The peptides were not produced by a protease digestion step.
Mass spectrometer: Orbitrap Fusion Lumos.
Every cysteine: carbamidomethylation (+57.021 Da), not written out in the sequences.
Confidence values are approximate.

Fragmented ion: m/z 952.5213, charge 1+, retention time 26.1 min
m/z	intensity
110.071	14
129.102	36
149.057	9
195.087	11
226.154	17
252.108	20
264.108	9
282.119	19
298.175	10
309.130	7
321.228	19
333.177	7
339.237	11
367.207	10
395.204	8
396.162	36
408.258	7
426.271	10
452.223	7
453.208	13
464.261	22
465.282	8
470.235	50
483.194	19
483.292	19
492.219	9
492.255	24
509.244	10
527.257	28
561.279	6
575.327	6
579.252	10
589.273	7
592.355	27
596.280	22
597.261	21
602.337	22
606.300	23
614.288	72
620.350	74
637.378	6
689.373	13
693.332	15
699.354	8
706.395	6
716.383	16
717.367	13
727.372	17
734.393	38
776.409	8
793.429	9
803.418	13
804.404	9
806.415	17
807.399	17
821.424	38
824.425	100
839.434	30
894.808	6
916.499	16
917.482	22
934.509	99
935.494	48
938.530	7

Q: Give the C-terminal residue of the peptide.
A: The residue is leucine or isoleucine (L/I).

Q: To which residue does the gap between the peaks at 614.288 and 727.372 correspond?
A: The spacing comes out at 113.084. That corresponds to leucine or isoleucine (L/I), residue mass 113.084.

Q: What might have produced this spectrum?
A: KPISGHNSL (99%)

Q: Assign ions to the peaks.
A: {"333.18": "y3", "470.24": "y4", "527.26": "y5", "614.29": "y6", "727.37": "y7", "824.43": "y8", "226.15": "b2", "339.24": "b3", "426.27": "b4", "483.29": "b5", "620.35": "b6", "734.39": "b7", "821.42": "b8", "452.22": "y4-H2O", "453.21": "y4-NH3", "509.24": "y5-H2O", "596.28": "y6-H2O", "597.26": "y6-NH3", "806.42": "y8-H2O", "807.40": "y8-NH3", "408.26": "b4-H2O", "465.28": "b5-H2O", "602.34": "b6-H2O", "716.38": "b7-H2O", "717.37": "b7-NH3", "803.42": "b8-H2O", "804.40": "b8-NH3", "592.36": "a6", "706.40": "a7", "793.43": "a8", "934.51": "precursor-H2O", "935.49": "precursor-NH3", "195.09": "int GH", "252.11": "int HN", "264.11": "int SGH-H2O", "282.12": "int SGH", "298.18": "int PIS", "309.13": "int GHN", "395.20": "int ISGH", "396.16": "int SGHN", "492.26": "int PISGH", "606.30": "int PISGHN", "110.07": "Imm-H"}